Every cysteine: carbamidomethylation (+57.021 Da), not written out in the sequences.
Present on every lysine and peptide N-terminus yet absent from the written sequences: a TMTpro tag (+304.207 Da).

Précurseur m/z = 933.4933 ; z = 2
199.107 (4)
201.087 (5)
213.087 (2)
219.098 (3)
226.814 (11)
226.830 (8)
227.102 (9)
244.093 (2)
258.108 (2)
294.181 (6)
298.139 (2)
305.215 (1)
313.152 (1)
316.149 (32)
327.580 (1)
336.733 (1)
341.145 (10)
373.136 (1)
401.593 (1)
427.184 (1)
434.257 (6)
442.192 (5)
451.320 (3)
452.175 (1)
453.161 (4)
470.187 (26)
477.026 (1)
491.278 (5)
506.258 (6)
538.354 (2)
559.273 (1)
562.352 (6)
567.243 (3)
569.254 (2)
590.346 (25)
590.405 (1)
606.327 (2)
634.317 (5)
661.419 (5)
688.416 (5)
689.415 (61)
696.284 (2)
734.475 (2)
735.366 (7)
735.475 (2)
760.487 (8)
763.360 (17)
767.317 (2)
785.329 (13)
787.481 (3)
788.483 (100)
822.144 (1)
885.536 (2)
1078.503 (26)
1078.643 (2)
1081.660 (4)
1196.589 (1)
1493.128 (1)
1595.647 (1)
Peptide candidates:
1. EGVVVPPVPDQEPEA [confident]
PTMs: only the fixed ones
Calculated monoisotopic mass: 1864.9743 Da
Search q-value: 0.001
Neutral mass: 1864.972 Da
Fragment ions: y2 (219.098); y3 (316.149); y7 (785.329); y10 (1078.503); b1 (434.257); b2 (491.278); b3 (590.346); b4 (689.415); b5 (788.483); b6 (885.536); b8 (1081.660); y2-H2O (201.087); y3-H2O (298.139); y4-H2O (427.184); y7-H2O (767.317); a3 (562.352); a4 (661.419); a5 (760.487); internal EP-CO (199.107); internal PD (213.087); internal EP (227.102); internal DQ (244.093); internal QE (258.108); internal VPP (294.181); internal PDQ (341.145); internal DQE (373.136); internal PDQE (470.187); internal PPVPD (506.258); internal PDQEP (567.243); internal PPVPDQ (634.317); internal PDQEPE (696.284); whole tag (305.215)

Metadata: Digested with trypsin. Measurements were performed with Orbitrap Fusion Lumos as the instrument.